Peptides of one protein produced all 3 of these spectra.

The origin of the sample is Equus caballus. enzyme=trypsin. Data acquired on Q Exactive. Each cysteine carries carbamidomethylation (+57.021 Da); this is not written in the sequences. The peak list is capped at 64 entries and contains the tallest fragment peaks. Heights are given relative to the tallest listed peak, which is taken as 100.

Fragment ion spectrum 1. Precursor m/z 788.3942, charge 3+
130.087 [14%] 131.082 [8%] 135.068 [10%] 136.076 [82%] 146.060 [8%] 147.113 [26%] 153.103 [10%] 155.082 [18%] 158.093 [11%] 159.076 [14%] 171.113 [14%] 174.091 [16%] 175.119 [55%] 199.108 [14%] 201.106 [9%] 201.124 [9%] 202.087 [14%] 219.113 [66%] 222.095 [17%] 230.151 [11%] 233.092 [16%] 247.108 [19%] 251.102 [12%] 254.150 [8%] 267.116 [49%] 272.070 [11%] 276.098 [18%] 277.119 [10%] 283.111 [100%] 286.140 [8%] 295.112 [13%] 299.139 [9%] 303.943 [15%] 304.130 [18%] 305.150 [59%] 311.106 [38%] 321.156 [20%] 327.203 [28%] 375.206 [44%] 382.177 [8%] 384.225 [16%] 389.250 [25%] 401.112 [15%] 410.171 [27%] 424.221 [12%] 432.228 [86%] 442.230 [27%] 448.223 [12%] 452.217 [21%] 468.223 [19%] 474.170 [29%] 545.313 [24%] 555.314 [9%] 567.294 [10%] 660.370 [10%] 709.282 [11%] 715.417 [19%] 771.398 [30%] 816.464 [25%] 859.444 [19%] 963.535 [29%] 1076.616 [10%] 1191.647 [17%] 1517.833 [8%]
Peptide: M[Oxidation]YYSAVDPTKDIFTGLIGPMK (0.99)
Assignments: 147.113: y1, 375.206: y3, 432.228: y4, 545.313: y5, 715.417: y7, 816.464: y8, 963.535: y9, 1076.616: y10, 1191.647: y11, 660.370: y12^2, 1517.833: y14, 311.106: b2, 474.170: b3, 130.087: y1-NH3, 247.108: b2-CH4SO, 410.171: b3-CH4SO, 283.111: a2, 286.140: int AVD, 327.203: int PTK, 442.230: int DPTK, 555.314: int PTKDI, 136.076: imm(Y)

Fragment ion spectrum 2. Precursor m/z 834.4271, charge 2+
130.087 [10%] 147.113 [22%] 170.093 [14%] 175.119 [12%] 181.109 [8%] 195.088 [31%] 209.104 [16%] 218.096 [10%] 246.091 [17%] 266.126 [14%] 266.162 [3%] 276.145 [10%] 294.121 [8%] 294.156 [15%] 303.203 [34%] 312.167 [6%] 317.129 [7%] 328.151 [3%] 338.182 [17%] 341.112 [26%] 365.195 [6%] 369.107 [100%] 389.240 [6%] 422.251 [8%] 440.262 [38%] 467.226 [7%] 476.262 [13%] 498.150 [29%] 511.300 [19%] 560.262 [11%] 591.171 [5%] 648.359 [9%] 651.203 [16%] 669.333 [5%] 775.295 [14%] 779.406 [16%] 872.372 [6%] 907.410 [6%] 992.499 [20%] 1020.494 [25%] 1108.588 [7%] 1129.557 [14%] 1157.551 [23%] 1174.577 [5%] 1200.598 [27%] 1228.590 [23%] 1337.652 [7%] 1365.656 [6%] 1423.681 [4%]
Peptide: NMASRPYSIHAHGVK (0.99)
Assignments: 147.113: y1, 303.203: y3, 440.262: y4, 511.300: y5, 648.359: y6, 1108.588: y10, 246.091: b2, 317.129: b3, 560.262: b5, 907.410: b8, 1020.494: b9, 1157.551: b10, 1228.590: b11, 1365.656: b12, 130.087: y1-NH3, 422.251: y4-H2O, 218.096: a2, 992.499: a9, 1129.557: a10, 1200.598: a11, 1337.652: a12, 266.126: int AHG, 294.156: int HGV, 338.182: int SIH, 365.195: int AHGV, 669.333: int PYSIHA

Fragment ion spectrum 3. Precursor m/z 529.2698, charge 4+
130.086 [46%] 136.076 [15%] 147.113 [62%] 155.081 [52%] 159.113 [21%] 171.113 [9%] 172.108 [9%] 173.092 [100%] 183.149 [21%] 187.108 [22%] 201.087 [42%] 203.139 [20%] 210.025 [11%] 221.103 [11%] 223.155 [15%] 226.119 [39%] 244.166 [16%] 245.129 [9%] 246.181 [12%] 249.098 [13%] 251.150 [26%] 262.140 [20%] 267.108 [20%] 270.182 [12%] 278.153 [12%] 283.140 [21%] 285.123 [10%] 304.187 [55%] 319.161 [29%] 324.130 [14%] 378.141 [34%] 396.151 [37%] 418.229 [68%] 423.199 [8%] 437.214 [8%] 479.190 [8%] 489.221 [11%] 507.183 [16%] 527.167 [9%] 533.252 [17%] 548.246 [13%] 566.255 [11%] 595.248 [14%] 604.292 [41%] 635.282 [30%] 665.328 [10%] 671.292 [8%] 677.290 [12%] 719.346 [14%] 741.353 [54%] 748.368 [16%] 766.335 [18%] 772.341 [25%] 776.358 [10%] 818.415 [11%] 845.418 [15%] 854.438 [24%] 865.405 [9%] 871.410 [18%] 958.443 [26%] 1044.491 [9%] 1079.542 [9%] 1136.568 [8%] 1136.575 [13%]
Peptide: AEEEHLGVLGPQLHADVGDK (0.99)
Assignments: 147.113: y1, 262.140: y2, 319.161: y3, 418.229: y4, 533.252: y5, 604.292: y6, 741.353: y7, 854.438: y8, 1079.542: y10, 1136.568: y11, 201.087: b2, 766.335: b7, 865.405: b8, 130.086: y1-NH3, 173.092: a2, 270.182: int LGV, 283.140: int GPQ, 324.130: int HAD, 378.141: int EEH-H2O, 396.151: int EEH, 423.199: int HADV, 437.214: int EHLG

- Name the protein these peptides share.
  Ceruloplasmin (CP, F6PQ46).

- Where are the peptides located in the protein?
  MYYSAVDPTKDIFTGLIGPMK (537-557), AEEEHLGVLGPQLHADVGDK (800-819), NMASRPYSIHAHGVK (826-840).

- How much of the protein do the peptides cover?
  The coverage comes to 56 of 1066 residues, or 5%.